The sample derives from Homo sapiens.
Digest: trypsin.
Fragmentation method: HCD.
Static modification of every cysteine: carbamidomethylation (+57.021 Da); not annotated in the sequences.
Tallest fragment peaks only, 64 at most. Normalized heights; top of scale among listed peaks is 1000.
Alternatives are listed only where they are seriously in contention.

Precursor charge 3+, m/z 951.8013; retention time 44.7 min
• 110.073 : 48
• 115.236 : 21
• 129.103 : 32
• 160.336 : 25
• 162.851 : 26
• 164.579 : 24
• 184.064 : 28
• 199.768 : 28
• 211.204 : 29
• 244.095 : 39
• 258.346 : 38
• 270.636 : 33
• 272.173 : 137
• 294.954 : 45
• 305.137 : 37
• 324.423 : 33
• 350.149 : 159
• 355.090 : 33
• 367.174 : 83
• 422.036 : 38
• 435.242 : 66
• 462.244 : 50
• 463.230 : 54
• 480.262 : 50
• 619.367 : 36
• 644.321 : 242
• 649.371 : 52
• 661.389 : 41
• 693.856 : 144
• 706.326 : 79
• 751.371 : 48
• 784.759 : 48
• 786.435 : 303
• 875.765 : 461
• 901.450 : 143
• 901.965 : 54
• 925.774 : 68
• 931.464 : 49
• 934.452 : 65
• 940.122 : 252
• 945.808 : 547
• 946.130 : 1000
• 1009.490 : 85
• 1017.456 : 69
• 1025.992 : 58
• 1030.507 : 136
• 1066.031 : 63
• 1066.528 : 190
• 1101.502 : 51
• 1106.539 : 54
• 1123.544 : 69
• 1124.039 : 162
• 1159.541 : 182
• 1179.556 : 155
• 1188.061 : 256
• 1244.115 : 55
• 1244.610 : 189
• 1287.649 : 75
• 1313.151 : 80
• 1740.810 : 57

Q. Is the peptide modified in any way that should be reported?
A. Yes, record deamidation on N18.

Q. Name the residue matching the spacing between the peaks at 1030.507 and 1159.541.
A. The spacing of 129.034 matches glutamate (E), whose residue mass is 129.043.

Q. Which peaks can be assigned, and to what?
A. y2 at 272.173 | y5 at 649.371 | y6 at 786.435 | y7 at 901.450 | y8 at 1030.507 | y9 at 1159.541 | y10 at 1287.649 | y10(2+) at 644.321 | y11(2+) at 693.856 | y12(2+) at 751.371 | y17(2+) at 1009.490 | y18(2+) at 1066.031 | y21(2+) at 1244.115 | b3 at 367.174 | b4 at 480.262 | b10 at 1123.544 | b3-NH3 at 350.149 | b4-H2O at 462.244 | b4-NH3 at 463.230 | b6-NH3 at 706.326 | b10-NH3 at 1106.539 | parent-H2O(3+) at 945.808 | parent-NH3(3+) at 946.130 | internal QD at 244.095 | Imm-H at 110.073

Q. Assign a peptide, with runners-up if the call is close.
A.
1. QTHLQDLSEATQDVKEEN[Deamidated]HYLTPR (0.99)

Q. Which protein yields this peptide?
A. Pleckstrin homology domain-containing family S member 1 (PLEKHS1, Q5SXH7), residues 190 to 213.

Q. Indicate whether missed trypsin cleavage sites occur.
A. 1 (after K15).